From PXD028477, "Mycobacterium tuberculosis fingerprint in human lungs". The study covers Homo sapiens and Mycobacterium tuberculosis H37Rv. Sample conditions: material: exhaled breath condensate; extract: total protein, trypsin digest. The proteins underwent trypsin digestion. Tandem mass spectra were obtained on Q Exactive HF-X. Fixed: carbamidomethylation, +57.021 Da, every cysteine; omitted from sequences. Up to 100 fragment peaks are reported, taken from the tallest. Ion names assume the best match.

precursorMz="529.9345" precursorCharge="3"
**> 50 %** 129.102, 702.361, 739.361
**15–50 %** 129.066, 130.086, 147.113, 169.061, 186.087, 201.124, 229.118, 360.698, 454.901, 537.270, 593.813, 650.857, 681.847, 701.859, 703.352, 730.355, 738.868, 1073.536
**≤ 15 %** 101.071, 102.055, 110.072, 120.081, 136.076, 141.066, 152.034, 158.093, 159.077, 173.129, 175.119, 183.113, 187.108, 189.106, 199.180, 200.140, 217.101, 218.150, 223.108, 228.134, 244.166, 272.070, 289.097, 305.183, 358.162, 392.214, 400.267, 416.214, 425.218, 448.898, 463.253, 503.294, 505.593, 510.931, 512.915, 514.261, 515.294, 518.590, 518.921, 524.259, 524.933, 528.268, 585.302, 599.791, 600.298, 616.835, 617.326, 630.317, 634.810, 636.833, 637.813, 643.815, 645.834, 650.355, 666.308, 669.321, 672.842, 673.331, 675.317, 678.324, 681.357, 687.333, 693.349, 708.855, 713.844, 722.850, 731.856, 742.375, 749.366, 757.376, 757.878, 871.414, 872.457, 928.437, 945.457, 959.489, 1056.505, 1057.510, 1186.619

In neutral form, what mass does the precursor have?
Subtract 1.00728 from the m/z and multiply the result by 3: 1586.782 Da.

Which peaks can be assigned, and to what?
147.113  y1
244.166  y2
400.267  y3
515.294  y4
630.317  y5
872.457  y7
959.489  y8
1073.536  y9
537.270  y9++
1186.619  y10
593.813  y10++
650.355  y11++
289.097  b2
129.102  y1-H2O
130.086  y1-NH3
1056.505  y9-NH3
528.268  y9-H2O++
585.302  y10-NH3++
272.070  b2-NH3
101.071  a1
524.259  precursor-NH3+++
650.857  y11++ isotope
1057.510  y9-NH3 isotope

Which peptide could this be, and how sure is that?
QCIINSNKDDRPK
Assignment confidence: 0.99

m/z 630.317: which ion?
The peak at m/z 630.317 is y5: the last 5 residues (DDRPK), charge 1+.

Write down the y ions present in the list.
y1, y2, y3, y4, y5, y7, y8, y9, y10 and y11.

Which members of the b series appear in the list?
b2.

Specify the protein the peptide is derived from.
Afamin (AFM, P43652, Homo sapiens), residues 312 to 324.